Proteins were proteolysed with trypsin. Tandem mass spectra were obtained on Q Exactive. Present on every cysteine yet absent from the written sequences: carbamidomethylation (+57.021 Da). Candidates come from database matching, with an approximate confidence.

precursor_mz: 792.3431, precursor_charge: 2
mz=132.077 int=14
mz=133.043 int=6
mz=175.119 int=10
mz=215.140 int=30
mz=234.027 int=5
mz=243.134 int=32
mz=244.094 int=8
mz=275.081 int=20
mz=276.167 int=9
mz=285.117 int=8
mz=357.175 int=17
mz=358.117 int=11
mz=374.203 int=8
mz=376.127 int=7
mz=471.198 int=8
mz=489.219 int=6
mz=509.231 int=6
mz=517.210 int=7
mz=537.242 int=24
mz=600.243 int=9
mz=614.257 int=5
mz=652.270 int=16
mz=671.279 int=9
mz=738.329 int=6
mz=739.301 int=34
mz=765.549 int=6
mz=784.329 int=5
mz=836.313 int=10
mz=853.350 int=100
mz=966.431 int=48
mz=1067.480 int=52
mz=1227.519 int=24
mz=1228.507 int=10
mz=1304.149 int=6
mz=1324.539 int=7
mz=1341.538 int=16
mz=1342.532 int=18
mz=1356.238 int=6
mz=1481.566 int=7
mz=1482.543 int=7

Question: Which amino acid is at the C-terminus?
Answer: Arginine, symbol R.

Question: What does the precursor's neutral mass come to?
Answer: 1582.672 Da [(m/z − 1.00728) × 2].

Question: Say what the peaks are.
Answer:
- y1, 175.12
- y2, 276.17
- y4, 537.24
- y5, 652.27
- y6, 739.30
- y7, 853.35
- y8, 966.43
- y9, 1067.48
- y10, 1227.52
- y10++, 614.26
- y11, 1341.54
- y11++, 671.28
- b2, 243.13
- b3, 357.18
- b4, 517.21
- y7-NH3, 836.31
- y11-NH3, 1324.54
- b5-H2O, 600.24
- a2, 215.14
- internal EN, 244.09
- internal NC, 275.08
- internal NCT-H2O, 358.12
- internal NCT, 376.13
- imm. C(cam), 133.04
- y11 isotope, 1342.53

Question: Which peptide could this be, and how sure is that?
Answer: LENCTINSDCTTR - 0.99